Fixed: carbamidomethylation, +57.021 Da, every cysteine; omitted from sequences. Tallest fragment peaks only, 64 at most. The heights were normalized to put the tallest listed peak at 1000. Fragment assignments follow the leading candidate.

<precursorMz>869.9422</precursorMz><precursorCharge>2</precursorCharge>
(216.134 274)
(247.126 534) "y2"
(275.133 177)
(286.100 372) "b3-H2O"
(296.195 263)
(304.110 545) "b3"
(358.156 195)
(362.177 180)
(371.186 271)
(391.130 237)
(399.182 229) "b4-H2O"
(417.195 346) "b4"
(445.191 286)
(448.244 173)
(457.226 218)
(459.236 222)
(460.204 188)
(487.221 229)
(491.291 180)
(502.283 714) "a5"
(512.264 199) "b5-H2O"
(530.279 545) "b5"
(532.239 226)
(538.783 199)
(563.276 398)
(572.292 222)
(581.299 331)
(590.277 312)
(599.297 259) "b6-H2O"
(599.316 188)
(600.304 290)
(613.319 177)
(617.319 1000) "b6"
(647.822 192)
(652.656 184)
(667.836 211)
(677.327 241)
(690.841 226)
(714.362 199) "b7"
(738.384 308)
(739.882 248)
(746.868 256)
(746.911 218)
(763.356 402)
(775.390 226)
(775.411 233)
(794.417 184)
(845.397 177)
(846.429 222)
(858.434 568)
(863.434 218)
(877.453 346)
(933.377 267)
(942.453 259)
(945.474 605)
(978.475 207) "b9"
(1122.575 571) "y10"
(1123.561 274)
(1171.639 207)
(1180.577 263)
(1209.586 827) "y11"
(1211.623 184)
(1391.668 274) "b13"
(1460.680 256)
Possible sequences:
1. TDSLLSPYTSNIVTLD | 90%
Molecular formula: C76H123N17O29
Explained intensity: 35%
Cleavages seen: 8 of 15
Protein: TonB-dependent receptor (CCNA_03248, A0A0H3CB68)
Species: Caulobacter vibrioides
Precursor neutral mass: 1737.870 Da
Termini: one end was not made by the enzyme
Residues whose order the peaks leave open: T1-S3, Y8-T9, S10-V13, L15-D16

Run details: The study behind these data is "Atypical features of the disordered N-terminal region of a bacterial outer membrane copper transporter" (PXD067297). Sample from Caulobacter vibrioides NA1000. Sample details: strain: NA1000; medium: PYE. Protease used: trypsin. Instrument used: timsTOF Pro.